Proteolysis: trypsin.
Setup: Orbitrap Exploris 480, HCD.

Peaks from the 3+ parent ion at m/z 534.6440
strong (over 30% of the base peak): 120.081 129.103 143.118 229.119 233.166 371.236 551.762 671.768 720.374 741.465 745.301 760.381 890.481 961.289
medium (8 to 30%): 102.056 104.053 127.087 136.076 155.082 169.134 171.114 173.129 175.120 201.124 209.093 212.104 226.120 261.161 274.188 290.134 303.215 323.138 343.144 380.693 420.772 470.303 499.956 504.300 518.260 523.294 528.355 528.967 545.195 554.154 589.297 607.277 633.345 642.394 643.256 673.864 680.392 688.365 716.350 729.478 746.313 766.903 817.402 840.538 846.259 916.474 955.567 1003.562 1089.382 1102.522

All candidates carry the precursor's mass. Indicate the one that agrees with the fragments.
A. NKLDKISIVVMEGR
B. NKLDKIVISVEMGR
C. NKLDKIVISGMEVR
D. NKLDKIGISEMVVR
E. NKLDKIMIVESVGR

D, namely NKLDKIGISEMVVR.

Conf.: 0.99
Fragment matches:
720.374 → y6
890.481 → y8
104.053 → Imm-M
504.300 → y4
175.120 → y1
226.120 → b2-NH3
1003.562 → y9
633.345 → y5
680.392 → y12²⁺
274.188 → y2
528.967 → parent-NH3³⁺
102.056 → Imm-E
Probably co-isolated: AGEAGRGFAVVADEVR [z=3] - y4 518.260, y5 589.297, y6 688.365, b9 817.402